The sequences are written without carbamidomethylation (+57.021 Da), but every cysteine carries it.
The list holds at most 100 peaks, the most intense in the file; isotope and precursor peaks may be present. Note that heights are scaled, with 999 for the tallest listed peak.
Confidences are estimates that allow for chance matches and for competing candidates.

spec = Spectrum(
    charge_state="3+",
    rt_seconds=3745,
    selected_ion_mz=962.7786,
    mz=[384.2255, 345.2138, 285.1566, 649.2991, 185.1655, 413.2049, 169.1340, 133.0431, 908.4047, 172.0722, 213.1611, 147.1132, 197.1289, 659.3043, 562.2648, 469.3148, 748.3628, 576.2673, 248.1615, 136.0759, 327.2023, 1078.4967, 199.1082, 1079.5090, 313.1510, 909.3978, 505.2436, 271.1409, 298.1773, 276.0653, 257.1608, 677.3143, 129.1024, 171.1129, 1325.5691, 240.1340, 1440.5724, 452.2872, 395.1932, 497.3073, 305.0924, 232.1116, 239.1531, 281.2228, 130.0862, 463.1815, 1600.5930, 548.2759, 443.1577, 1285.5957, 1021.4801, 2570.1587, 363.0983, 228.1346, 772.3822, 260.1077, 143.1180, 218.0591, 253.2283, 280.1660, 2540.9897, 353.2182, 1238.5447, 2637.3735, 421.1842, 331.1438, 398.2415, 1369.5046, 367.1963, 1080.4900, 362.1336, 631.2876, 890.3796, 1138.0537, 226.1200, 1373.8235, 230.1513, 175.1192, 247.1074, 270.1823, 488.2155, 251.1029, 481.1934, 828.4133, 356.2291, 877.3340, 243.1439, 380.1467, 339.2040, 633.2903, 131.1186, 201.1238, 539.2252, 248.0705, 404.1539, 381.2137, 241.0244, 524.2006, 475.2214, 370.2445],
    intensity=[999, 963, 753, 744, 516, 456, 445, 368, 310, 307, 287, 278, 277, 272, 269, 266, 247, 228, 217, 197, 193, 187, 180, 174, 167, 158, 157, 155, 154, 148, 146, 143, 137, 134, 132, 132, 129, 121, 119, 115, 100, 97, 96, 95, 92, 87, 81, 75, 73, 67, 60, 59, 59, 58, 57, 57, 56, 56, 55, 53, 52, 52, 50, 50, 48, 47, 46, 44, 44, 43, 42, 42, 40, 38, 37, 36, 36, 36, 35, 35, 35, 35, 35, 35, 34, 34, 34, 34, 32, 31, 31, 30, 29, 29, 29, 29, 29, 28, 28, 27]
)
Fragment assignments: {"147.1132": "y1", "248.1615": "y2", "345.2138": "y3", "505.2436": "y4", "562.2648": "y5", "649.2991": "y6", "748.3628": "y7", "908.4047": "y8", "1021.4801": "y9", "1078.4967": "y10", "1238.5447": "y11", "1325.5691": "y12", "1440.5724": "y13", "213.1611": "b2", "327.2023": "b3", "384.2255": "b4", "497.3073": "b5", "129.1024": "y1-H2O", "130.0862": "y1-NH3", "230.1513": "y2-H2O", "488.2155": "y4-NH3", "631.2876": "y6-H2O", "890.3796": "y8-H2O", "367.1963": "b4-NH3", "185.1655": "a2", "356.2291": "a4", "469.3148": "a5", "143.1180": "int(GI-CO)", "169.1340": "int(PV-CO)", "171.1129": "int(GI)", "172.0722": "int(NG)", "197.1289": "int(PV)", "199.1082": "int(PT)", "201.1238": "int(VT)", "218.0591": "int(CG)", "228.1346": "int(IN)", "232.1116": "int(CV-CO)", "248.0705": "int(SC)", "260.1077": "int(CV)", "276.0653": "int(CD)", "280.1660": "int(PVT-H2O)", "285.1566": "int(ING)", "298.1773": "int(PVT)", "305.0924": "int(SCG)", "331.1438": "int(CGL)", "362.1336": "int(TDY-H2O)", "363.0983": "int(CDS)", "380.1467": "int(TDY)", "398.2415": "int(INGI)", "413.2049": "int(PVTD)", "481.1934": "int(TDYT)", "576.2673": "int(PVTDY)", "677.3143": "int(PVTDYT)", "133.0431": "imm(C(cam))", "136.0759": "imm(Y)", "1079.5090": "y10 13C"}
Proposed sequence: VINGIPVTDYTLCDSCGLCVSGCPTK (confidence 99%)
Modified residues: only the fixed ones
Monoisotopic mass: 2885.3068 Da
Intensity explained: 79%
Bonds covered: 17 of 25
Source protein: Ion-translocating oxidoreductase complex subunit B (rnfB, A0AAE6IX08)
Protein positions: 234-259
Measured neutral mass: 2885.314 Da
Order not shown by the fragments: V1-I2, P6-C13

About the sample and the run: Sample details: material: cell pellet. Proteolysis was carried out with trypsin. The measurements were made on Q Exactive.